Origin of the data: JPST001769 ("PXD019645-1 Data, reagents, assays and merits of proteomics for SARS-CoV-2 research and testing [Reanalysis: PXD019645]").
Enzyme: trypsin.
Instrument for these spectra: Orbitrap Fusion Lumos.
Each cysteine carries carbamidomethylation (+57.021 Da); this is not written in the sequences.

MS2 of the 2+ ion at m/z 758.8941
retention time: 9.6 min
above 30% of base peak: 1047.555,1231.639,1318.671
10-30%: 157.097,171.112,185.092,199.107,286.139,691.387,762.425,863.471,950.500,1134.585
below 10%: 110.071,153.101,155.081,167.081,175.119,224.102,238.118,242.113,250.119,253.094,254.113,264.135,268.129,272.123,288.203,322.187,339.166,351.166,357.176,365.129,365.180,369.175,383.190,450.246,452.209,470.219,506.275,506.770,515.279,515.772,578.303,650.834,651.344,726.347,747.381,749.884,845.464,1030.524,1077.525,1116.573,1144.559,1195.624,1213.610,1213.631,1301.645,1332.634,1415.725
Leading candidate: TPSPSPSTALQQFR [99%]
Modifications: none
Elemental formula: C66H105N19O22
Calculated mass: 1515.7682 Da
Matched intensity: 90%
Bonds covered: 13 of 13
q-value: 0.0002
Observed mass: 1515.774 Da
Order not fixed by the main ion series: none
Labelled peaks:
* 157.097 = int PS-28
* 167.081 = int PS-18
* 171.112 = a2
* 175.119 = y1
* 185.092 = int PS
* 199.107 = b2
* 254.113 = int SPS-18
* 268.129 = b3-18
* 272.123 = int SPS
* 286.139 = b3
* 322.187 = y2
* 357.176 = int PSTA
* 365.180 = b4-18
* 369.175 = int PSPS
* 383.190 = b4
* 450.246 = y3
* 452.209 = b5-18
* 470.219 = b5
* 515.279 = y9-18^2+
* 515.772 = y9-17^2+
* 578.303 = y4
* 650.834 = y12-18^2+
* 691.387 = y5
* 749.884 = precursor-18^2+
* 762.425 = y6
* 845.464 = y7-18
* 863.471 = y7
* 950.500 = y8
* 1030.524 = y9-17
* 1047.555 = y9
* 1116.573 = y10-18
* 1134.585 = y10
* 1213.631 = y11-18
* 1231.639 = y11
* 1301.645 = y12-17
* 1318.671 = y12
* 1415.725 = y13